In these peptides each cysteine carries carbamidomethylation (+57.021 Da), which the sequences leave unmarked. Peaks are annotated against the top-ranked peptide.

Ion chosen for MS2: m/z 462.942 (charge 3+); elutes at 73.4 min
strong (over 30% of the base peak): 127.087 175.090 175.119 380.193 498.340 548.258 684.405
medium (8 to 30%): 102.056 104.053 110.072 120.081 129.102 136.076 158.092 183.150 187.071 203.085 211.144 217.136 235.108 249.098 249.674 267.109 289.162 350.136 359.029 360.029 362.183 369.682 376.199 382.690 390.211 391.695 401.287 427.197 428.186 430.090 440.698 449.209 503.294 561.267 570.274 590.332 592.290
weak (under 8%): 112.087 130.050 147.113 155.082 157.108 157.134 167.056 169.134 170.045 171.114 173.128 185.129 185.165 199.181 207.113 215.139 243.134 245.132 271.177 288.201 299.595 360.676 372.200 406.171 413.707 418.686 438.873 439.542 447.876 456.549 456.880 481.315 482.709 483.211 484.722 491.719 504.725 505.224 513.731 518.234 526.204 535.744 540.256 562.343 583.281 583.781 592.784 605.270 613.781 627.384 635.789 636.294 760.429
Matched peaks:
mz,ion
498.340,y4
175.119,y1
380.193,b3
684.405,y6
249.674,y4(2+)
267.109,b2
590.332,b5
102.056,a1
110.072,immonium H
362.183,b3-H2O
401.287,y3
158.092,y1-NH3
249.098,b2-H2O
112.087,immonium R-NH3
288.201,y2
157.108,y1-H2O
481.315,y4-NH3
627.384,y5
271.177,y2-NH3
760.429,b7
Peptide candidates:
- EHLPLIGEPLLR, probability 99%
Elemental formula: C64H107N17O17
Theoretical neutral mass: 1385.8031 Da
Backbone bonds with an ion: 9 of 11
Protein match: GST N-terminal domain-containing protein (MXAN_6790, Q1CXG6)
Residues: 43-54
Protein's organism: Myxococcus xanthus
Residues the ladder does not order: E1-H2, P4-L5

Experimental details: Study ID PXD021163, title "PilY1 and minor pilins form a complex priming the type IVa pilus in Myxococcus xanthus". Material from Myxococcus xanthus DK 1622 was analysed. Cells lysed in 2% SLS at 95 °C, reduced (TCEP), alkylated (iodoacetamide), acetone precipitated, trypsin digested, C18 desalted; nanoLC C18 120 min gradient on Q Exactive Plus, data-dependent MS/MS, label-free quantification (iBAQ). Conditions of this sample: strain: DK1622 derivative. Protease used: trypsin.